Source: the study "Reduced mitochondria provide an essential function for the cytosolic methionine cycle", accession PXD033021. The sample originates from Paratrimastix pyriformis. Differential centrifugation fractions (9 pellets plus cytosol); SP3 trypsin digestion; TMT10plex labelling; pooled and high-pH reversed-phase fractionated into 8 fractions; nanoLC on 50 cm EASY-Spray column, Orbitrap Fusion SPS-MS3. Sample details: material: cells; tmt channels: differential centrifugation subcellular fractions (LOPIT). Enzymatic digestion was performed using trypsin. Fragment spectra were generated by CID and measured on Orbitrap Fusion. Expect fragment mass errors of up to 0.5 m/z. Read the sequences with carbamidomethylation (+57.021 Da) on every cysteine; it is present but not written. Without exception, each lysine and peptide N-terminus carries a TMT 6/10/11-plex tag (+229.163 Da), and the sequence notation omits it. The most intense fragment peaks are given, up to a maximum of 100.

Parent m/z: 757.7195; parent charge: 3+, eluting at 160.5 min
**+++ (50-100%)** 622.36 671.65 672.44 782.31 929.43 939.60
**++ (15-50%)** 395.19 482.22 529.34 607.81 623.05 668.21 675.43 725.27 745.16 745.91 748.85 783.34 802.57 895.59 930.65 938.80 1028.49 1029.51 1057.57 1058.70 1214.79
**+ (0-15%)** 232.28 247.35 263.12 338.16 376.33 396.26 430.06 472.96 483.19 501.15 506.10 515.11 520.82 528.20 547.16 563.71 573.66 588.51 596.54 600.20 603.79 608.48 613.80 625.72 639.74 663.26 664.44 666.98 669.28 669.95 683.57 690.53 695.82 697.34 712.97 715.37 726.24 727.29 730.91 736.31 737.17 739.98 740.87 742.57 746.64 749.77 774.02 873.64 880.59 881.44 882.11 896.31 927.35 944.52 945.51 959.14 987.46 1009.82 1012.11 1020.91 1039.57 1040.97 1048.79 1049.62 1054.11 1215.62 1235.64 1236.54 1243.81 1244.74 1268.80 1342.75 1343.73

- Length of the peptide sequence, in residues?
  Its length is 18 residues.

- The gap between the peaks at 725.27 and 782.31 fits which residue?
  The interval measures 57.04 and matches glycine (G), residue mass 57.02.

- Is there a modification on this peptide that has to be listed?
  No, there is none to report.

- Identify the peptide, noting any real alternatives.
  1. ASLVDDNLWVFGGWSGYR [99%]

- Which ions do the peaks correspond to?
  - y2, 338.16
- y3, 395.19
- y4, 482.22
- y5, 668.21
- y6, 725.27
- y7, 782.31
- y8, 929.43
- y9, 1028.49
- y9++, 515.11
- y10++, 607.81
- b5, 715.37
- b7, 944.52
- b7++, 472.96
- b8, 1057.57
- b8++, 529.34
- b9++, 622.36
- b10, 1342.75
- b10++, 671.65
- b11++, 745.16
- b12++, 774.02
- b13++, 802.57
- b14++, 895.59
- b15++, 938.80
- b8-H2O, 1039.57
- y3 isotope, 396.26
- y4 isotope, 483.19
- y5 isotope, 669.28
- y6 isotope, 726.24
- y7 isotope, 783.34
- b7 isotope, 945.51
- y9 isotope, 1029.51
- b10 isotope, 1343.73